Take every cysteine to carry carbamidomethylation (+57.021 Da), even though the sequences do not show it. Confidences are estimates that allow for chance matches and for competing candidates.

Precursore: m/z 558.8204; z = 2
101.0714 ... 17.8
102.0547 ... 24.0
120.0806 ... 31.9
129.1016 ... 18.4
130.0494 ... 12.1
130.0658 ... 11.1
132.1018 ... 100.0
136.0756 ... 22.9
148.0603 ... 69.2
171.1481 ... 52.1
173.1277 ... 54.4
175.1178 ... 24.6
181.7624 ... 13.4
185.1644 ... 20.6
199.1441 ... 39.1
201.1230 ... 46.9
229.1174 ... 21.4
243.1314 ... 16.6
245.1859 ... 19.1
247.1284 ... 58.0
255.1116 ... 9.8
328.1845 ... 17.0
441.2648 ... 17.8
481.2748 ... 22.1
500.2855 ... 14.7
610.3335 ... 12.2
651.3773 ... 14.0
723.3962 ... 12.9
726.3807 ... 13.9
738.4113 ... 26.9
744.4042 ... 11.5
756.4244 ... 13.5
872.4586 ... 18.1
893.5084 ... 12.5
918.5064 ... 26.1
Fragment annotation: 132.1018 is y1; 171.1481 is a2; 199.1441 is b2; 918.5064 is y9; 102.0547 is E immonium; 245.1859 is y2; 872.4586 is b9; 441.2648 is b4; 328.1845 is b3; 726.3807 is b7-H2O; 744.4042 is b7
Peptide matches: {"VVELMTAAGLI": "99%"}
Modified residues: none
Error: +0.2 ppm
Backbone bonds with an ion: 6 of 10

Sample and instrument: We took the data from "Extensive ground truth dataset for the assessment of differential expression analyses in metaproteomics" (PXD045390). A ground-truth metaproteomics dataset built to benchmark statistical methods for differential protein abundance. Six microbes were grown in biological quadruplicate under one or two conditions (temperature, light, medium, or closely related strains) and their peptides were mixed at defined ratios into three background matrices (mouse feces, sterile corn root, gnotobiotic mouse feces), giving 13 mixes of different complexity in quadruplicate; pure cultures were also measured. Proteins were subjected to digestion with trypsin. For these measurements the instrument was Orbitrap Exploris 480 and fragmentation was done by HCD.